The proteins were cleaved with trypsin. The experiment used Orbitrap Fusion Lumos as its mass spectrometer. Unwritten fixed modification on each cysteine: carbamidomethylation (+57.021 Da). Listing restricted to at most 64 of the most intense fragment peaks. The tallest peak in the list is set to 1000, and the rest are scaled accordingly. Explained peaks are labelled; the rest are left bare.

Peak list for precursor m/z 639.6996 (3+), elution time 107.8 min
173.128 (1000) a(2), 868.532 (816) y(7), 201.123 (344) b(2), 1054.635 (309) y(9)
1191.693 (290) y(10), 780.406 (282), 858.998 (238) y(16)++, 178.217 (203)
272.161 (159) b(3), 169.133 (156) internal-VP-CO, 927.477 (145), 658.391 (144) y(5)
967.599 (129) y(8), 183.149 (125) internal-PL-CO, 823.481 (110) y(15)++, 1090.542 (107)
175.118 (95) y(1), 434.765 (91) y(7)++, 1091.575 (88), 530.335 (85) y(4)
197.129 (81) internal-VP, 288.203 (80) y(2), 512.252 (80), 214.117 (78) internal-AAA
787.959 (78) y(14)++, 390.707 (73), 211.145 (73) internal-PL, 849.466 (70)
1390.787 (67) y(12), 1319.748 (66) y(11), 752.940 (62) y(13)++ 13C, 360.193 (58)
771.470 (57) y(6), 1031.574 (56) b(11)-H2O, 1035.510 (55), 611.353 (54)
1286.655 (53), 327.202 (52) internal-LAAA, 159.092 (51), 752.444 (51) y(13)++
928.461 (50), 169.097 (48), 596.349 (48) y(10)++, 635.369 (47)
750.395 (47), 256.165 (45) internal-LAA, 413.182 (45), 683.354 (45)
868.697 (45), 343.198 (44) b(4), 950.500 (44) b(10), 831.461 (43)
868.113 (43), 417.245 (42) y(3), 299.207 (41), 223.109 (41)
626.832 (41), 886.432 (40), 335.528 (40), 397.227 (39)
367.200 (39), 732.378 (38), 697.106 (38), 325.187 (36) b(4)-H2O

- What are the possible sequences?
  SLAAALAQHSVPLQLELR, probability 99%